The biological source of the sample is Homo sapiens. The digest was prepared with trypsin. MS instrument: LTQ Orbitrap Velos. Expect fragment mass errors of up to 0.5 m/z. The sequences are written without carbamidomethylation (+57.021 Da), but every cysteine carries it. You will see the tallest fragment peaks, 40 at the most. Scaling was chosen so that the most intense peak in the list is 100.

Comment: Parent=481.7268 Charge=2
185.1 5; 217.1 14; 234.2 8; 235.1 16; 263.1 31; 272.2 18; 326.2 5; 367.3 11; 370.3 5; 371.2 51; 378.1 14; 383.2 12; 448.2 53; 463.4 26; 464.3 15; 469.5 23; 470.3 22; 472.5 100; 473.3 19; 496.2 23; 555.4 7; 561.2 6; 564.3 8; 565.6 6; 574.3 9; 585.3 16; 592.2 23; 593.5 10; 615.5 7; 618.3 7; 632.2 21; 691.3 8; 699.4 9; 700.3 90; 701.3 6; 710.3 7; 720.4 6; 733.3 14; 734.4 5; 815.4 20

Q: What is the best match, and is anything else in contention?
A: FDDDVVSR[+10.0083] (confidence 0.99)

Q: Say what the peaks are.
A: {"y1": 185.1, "a2": 235.1, "b2": 263.1, "y2": 272.2, "y3": 371.2, "b3": 378.1, "y4": 470.3, "parent-H2O 2+": 472.5, "a5": 564.3, "b5-H2O": 574.3, "y5": 585.3, "b5": 592.2, "b6": 691.3, "y6": 700.3, "y6 isotope": 701.3, "y7": 815.4}

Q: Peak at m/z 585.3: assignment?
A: m/z 585.3 is y5: the last 5 residues (DVVSR), charge 1+.

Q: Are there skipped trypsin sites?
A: None.

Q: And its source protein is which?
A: Ubiquitin carboxyl-terminal hydrolase 7 (USP7, Q93009), residues 480 to 487.